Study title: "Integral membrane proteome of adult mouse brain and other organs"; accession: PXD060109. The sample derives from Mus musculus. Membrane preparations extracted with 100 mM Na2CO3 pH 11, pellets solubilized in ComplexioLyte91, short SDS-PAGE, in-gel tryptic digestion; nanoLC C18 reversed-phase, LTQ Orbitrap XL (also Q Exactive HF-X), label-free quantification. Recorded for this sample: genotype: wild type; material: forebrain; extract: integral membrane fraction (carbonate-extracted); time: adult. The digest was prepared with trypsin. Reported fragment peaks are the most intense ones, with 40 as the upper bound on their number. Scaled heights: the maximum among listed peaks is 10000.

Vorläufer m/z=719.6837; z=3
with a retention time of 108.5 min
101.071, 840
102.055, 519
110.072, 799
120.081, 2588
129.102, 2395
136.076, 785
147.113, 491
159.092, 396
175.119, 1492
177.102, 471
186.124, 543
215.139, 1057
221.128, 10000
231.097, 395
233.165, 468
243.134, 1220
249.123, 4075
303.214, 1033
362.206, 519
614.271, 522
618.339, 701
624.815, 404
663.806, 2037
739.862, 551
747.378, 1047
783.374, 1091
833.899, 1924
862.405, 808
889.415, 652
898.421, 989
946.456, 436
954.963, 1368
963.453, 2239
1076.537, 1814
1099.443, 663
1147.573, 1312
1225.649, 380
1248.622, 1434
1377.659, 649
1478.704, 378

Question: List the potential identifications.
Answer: TFLETSTETALTN[+0.9840]EWEKR
How sure: confident

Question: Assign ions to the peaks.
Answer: 102.06 is Imm-E, 120.08 is Imm-F, 159.09 is Imm-W, 175.12 is y1, 215.14 is internal-LT, 221.13 is a2, 231.10 is internal-ET, 243.13 is internal-LE, 249.12 is b2, 303.21 is y2, 362.21 is b3, 618.34 is y4, 624.82 is y10++, 739.86 is y12++, 747.38 is y5, 783.37 is y13++, 833.90 is y14++, 862.41 is y6, 889.42 is y15-H2O++, 898.42 is y15++, 946.46 is y16-NH3++, 954.96 is y16++, 963.45 is y7, 1076.54 is y8, 1147.57 is y9, 1248.62 is y10, 1377.66 is y11, 1478.70 is y12

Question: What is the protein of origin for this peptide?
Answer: Band 4.1-like protein 3 (Epb41l3, Q9WV92), residues 580 to 597.

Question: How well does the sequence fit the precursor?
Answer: +0.9 ppm, based on a calculated m/z of 719.6831.

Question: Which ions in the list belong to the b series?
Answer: b2 and b3.